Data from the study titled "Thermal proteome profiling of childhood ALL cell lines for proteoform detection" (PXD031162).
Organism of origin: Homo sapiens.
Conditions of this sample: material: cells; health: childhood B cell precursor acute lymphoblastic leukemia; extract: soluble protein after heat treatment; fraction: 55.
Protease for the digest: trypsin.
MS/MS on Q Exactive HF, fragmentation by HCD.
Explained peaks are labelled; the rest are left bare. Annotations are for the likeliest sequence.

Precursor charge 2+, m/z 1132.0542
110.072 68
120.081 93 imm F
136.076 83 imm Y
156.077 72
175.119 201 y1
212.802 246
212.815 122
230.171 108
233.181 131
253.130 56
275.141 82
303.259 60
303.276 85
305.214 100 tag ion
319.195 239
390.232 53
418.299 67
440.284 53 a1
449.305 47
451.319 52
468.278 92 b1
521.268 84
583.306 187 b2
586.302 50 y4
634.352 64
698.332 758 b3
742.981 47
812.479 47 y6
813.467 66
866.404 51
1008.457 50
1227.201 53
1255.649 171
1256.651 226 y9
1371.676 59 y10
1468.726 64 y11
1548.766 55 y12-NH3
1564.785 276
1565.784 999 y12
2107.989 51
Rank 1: (tmtpro)-YDDPPDWQ(deam)EILTYFR (40%)
Observed mass: 2262.094 Da